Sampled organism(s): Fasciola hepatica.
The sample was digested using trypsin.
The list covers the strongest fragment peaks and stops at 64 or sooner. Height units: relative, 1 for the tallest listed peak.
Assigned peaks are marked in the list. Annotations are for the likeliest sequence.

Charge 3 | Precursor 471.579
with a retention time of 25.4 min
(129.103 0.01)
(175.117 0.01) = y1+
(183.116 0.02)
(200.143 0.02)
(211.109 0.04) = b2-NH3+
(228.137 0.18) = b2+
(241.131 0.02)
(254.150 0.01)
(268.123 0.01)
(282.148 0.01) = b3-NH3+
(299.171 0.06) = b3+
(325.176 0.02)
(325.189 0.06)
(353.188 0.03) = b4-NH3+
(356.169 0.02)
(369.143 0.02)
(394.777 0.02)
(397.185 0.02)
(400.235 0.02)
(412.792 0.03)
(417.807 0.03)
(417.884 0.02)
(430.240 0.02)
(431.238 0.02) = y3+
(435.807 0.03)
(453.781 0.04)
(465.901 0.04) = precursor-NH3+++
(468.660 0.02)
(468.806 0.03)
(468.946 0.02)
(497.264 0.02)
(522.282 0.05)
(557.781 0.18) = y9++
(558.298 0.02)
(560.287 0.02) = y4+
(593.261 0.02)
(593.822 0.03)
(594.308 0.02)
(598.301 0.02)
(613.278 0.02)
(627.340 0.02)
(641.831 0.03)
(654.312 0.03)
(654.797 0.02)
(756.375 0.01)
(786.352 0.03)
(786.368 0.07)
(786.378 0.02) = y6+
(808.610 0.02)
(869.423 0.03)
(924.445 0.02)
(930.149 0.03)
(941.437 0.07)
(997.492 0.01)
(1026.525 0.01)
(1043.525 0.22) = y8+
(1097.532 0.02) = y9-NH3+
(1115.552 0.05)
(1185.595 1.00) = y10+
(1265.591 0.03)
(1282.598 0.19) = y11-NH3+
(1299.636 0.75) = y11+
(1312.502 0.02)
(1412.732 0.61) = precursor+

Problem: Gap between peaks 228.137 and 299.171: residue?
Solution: Peak-to-peak difference 71.034; matches alanine (A), residue mass 71.037.

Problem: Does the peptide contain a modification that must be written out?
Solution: No modification to report.

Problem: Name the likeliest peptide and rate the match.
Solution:
1) INAATRPEEQQR: 0.99

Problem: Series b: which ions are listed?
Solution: b2 and b3.

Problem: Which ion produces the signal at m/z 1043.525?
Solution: It is y8+ at m/z 1043.525: the last 8 residues (TRPEEQQR), charge 1+.